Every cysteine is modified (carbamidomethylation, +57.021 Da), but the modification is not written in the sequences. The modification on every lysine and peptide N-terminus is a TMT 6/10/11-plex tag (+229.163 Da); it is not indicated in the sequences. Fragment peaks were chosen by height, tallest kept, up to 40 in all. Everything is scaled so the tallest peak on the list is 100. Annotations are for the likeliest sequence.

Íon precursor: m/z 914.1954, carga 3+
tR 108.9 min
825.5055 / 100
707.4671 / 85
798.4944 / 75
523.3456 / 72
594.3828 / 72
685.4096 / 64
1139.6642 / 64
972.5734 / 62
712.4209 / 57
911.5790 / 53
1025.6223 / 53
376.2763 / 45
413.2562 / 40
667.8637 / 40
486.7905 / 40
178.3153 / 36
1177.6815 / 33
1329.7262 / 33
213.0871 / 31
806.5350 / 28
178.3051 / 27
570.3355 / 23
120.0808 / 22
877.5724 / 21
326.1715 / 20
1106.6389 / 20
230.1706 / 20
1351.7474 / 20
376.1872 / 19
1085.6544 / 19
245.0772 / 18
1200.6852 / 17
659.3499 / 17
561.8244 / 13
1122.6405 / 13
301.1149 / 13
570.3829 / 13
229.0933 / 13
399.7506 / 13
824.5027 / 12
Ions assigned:
- y1, 376.2763
- y2, 523.3456
- y3, 594.3828
- y4, 707.4671
- y5, 806.5350
- y6, 877.5724
- y8, 1106.6389
- y9, 1177.6815
- b4, 570.3829
- b5, 685.4096
- b6, 798.4944
- b7, 911.5790
- b8, 1025.6223
- b9, 1139.6642
- b11, 1351.7474
- b9-NH3, 1122.6405
- PD internal, 213.0871
- NN internal, 229.0933
- AND internal, 301.1149
- PDL internal, 326.1715
- imm F, 120.0808
- intact tag, 230.1706
Best hit: AIGVDLLNNPDLVANDAVIAFK
Conf.: 99%
Explained intensity: 59% | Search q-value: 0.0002 | Residues whose order the peaks leave open: A1-V4, P10-D11, L12-V13, N15-D16

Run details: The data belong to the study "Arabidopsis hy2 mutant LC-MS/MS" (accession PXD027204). The sample is from Arabidopsis thaliana. Sample details: strain: Col-4; material: seedlings; genotype: wild type; medium: half-strength Murashige and Skoog, 1% sucrose, agar; fraction: 5. Digestion: trypsin. Spectra were recorded on Orbitrap Fusion Lumos using HCD fragmentation.